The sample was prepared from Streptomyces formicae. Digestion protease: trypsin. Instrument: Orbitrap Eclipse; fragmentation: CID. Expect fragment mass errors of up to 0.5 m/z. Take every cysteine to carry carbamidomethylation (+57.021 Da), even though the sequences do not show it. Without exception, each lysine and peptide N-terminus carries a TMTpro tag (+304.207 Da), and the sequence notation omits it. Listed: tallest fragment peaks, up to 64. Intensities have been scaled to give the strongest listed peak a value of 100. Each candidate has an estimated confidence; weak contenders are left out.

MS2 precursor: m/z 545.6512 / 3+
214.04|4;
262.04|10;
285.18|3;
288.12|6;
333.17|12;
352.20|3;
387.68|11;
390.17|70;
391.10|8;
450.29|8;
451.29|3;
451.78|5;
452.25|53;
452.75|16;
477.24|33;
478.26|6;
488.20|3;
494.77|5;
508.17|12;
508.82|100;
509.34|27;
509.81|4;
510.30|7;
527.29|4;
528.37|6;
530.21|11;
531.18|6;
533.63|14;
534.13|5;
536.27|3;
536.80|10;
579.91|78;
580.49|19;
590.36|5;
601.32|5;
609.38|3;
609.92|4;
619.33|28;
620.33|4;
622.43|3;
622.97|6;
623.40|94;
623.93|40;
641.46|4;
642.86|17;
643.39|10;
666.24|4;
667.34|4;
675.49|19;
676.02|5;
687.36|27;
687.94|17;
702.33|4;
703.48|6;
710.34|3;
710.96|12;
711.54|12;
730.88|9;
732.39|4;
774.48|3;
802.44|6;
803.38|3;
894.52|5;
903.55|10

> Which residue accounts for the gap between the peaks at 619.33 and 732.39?
The spacing comes out at 113.06. That corresponds to leucine or isoleucine (L/I), residue mass 113.08.

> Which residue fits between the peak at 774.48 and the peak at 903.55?
Gap of 129.07 observed, consistent with residue mass 129.04 for glutamate (E).

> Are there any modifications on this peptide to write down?
The answer is no.

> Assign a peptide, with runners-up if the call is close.
- TAILAELAASGASR	near certain, 99%

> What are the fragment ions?
b7++ at 508.82; b10++ at 623.40; y12++ or b9++ at 579.91; y4 at 390.17; b6++ at 452.25; y5 or b2 at 477.24; y7 at 619.33; b12++ at 687.36; a4 at 675.49; b11-H2O++ at 642.86; y3 at 333.17; y6-H2O at 530.21; y2 at 262.04; b6 at 903.55; b13++ at 730.88; y4 M+1 at 391.10; b4 at 703.48; y7-H2O at 601.32; b3 at 590.36; y7 M+1 at 620.33; y8 at 732.39; b5 at 774.48

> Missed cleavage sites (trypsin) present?
It has none.

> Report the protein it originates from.
Small RNA 2'-O-methyltransferase (KY5_6115, A0A291QI62), residues 313 to 326.